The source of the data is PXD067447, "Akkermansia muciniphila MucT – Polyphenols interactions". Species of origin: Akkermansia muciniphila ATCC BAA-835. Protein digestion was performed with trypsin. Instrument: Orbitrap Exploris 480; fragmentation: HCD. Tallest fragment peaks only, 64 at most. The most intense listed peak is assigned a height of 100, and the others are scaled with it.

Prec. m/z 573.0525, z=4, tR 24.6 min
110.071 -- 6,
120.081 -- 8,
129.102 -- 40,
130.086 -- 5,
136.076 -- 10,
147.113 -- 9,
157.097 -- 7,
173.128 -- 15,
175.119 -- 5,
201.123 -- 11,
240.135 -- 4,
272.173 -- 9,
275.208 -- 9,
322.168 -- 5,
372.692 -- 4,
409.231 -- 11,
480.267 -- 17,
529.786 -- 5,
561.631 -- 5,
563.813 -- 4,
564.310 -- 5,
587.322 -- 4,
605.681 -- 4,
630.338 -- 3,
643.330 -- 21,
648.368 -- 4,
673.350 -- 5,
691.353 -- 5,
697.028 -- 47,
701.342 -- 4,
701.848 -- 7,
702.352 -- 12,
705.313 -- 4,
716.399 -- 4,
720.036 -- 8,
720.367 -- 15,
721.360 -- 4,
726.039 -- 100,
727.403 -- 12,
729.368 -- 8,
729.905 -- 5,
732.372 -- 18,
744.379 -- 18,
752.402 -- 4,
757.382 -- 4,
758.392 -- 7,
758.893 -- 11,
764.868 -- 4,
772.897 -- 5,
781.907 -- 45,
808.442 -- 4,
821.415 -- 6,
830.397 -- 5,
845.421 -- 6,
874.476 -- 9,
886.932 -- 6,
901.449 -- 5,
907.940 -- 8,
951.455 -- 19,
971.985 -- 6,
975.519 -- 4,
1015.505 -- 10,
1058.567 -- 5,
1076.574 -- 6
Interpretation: LSAEETRAGREEALQMLEKK (prob. 50%); alternatively ISAEETRAGREEALQMLEKK (prob. 50%)
Measured neutral mass: 2288.181 Da
Interpreted peaks under the best match:
110.071 -- 6 [?],
120.081 -- 8 [?],
129.102 -- 40 [y(1)-H2O],
130.086 -- 5 [y(1)-NH3],
136.076 -- 10 [?],
147.113 -- 9 [y(1)],
157.097 -- 7 [?],
173.128 -- 15 [a(2)],
175.119 -- 5 [?],
201.123 -- 11 [b(2)],
240.135 -- 4 [?],
272.173 -- 9 [?],
275.208 -- 9 [y(2)],
322.168 -- 5 [?],
372.692 -- 4 [?],
409.231 -- 11 [?],
480.267 -- 17 [?],
529.786 -- 5 [?],
561.631 -- 5 [?],
563.813 -- 4 [?],
564.310 -- 5 [?],
587.322 -- 4 [y(15)+++],
605.681 -- 4 [?],
630.338 -- 3 [y(16)+++],
643.330 -- 21 [?],
648.368 -- 4 [y(5)],
673.350 -- 5 [y(17)+++],
691.353 -- 5 [?],
697.028 -- 47 [y(18)+++],
701.342 -- 4 [?],
701.848 -- 7 [?],
702.352 -- 12 [?],
705.313 -- 4 [?],
716.399 -- 4 [?],
720.036 -- 8 [?],
720.367 -- 15 [?],
721.360 -- 4 [?],
726.039 -- 100 [y(19)+++],
727.403 -- 12 [?],
729.368 -- 8 [?],
729.905 -- 5 [?],
732.372 -- 18 [?],
744.379 -- 18 [?],
752.402 -- 4 [?],
757.382 -- 4 [b(14)++],
758.392 -- 7 [?],
758.893 -- 11 [?],
764.868 -- 4 [?],
772.897 -- 5 [?],
781.907 -- 45 [?],
808.442 -- 4 [?],
821.415 -- 6 [b(15)++],
830.397 -- 5 [?],
845.421 -- 6 [?],
874.476 -- 9 [?],
886.932 -- 6 [b(16)++],
901.449 -- 5 [?],
907.940 -- 8 [?],
951.455 -- 19 [?],
971.985 -- 6 [?],
975.519 -- 4 [?],
1015.505 -- 10 [?],
1058.567 -- 5 [?],
1076.574 -- 6 [?]
Likely interfering peptide: GVVSRIDFTTYAHPR, 3+, precursor 573.64. Ions: 157.097 (b(2)); 175.119 (y(1)); 272.173 (y(2)); 409.231 (y(3)); 480.267 (y(4)); 643.330 (y(5)); 744.379 (y(6)); 845.421 (y(7)); 874.476 (b(8)); 1076.574 (b(10))